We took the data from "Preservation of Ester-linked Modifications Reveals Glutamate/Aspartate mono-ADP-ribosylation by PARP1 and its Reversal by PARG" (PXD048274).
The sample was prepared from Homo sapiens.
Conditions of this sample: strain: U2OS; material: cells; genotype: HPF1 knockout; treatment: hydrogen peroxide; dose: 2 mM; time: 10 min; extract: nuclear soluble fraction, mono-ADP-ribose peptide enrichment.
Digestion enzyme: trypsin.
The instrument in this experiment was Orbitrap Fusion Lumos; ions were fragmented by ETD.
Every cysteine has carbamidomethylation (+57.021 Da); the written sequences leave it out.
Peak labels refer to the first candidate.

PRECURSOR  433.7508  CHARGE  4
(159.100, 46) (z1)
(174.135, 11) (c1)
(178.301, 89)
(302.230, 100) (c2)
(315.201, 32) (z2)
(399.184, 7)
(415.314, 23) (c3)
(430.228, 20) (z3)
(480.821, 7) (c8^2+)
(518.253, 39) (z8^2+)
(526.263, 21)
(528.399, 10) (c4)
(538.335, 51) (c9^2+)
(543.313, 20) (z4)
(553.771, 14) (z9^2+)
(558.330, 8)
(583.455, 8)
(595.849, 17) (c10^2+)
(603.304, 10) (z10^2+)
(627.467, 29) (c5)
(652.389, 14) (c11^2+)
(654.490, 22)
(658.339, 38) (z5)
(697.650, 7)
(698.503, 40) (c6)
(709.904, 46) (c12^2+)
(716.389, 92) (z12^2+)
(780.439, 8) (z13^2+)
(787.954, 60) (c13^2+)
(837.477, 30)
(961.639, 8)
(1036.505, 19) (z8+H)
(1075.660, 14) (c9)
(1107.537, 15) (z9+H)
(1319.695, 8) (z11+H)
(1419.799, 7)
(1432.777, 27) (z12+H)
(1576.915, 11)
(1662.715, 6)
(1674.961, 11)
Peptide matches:
  RKLIVAYVDDLDRR (prob. 99%)
Modified residues: none
Formula: C76H130N24O22
Error: -2.9 ppm
Protein match: Transcription elongation regulator 1 (TCERG1, O14776)
Organism: Homo sapiens
Precursor neutral mass: 1730.974 Da